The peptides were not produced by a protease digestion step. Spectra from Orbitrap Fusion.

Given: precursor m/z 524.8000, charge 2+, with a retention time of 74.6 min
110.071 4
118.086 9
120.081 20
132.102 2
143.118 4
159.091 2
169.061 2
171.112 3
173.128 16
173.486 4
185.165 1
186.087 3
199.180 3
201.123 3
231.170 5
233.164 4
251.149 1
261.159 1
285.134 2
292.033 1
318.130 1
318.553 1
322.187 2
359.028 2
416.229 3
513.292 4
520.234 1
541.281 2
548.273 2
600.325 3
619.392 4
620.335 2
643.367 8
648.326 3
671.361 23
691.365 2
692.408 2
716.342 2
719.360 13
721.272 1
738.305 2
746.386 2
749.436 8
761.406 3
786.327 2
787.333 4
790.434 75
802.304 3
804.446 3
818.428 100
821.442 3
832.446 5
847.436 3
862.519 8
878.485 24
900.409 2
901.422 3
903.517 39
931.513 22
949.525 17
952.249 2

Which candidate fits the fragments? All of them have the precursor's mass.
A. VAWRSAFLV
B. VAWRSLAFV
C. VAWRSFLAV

Answer: A
Ion matches (b and y): 11 for A, 8 for B and 8 for C.

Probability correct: 99%
What each peak is:
- y1, 118.086
- y2, 231.170
- y6, 692.408
- y7, 878.485
- y8, 949.525
- b2, 171.112
- b4, 513.292
- b5, 600.325
- b6, 671.361
- b7, 818.428
- b8, 931.513
- a2, 143.118
- a6, 643.367
- a7, 790.434
- a8, 903.517
- FL-CO internal, 233.164
- FL internal, 261.159
- immonium F, 120.081
- immonium W, 159.091